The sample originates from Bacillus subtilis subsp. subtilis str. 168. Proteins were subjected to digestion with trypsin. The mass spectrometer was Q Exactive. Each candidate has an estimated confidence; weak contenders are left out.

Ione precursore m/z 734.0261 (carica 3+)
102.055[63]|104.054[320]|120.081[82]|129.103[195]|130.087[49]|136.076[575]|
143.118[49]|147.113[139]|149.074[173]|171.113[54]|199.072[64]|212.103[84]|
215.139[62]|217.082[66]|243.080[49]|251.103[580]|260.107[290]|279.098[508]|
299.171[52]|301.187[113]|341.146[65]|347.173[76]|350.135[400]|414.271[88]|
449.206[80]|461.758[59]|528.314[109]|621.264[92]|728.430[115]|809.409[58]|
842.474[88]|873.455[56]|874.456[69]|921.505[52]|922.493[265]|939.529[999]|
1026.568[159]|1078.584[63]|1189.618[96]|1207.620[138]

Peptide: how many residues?
Residues: 20.

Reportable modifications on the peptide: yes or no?
None.

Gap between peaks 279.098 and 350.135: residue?
The gap equals 71.037 and corresponds to alanine (A), which has a residue mass of 71.037.

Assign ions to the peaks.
{"y9": 939.53, "a2": 251.10, "imm. Y": 136.08, "b2": 279.10, "b3": 350.14, "y9-17": 922.49, "y1-18": 129.10, "y10": 1026.57, "y1": 147.11, "y7": 728.43, "y5": 528.31, "y11": 1189.62, "y4": 414.27, "y8": 842.47, "internal-PN": 212.10, "imm. F": 120.08, "b4": 449.21, "internal-QFA": 347.17, "internal-SE": 217.08, "internal-SE-18": 199.07, "imm. E": 102.06, "y9-17^2+": 461.76, "internal-AV": 171.11, "internal-AVQ": 299.17, "y1-17": 130.09, "internal-AV-28": 143.12}

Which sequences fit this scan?
DYAVQFASEYSPNSLNGPIK (0.99)

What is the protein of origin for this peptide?
Putative acyl-CoA dehydrogenase YdbM (ydbM, P96608), residues 255 to 274.

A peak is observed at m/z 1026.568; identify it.
The signal at m/z 1026.568 is annotated y10: the last 10 residues (SPNSLNGPIK), charge 1+.

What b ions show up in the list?
b2, b3 and b4.

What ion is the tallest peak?
m/z 939.529 corresponds to y9, i.e. the last 9 residues (PNSLNGPIK), charge 1+.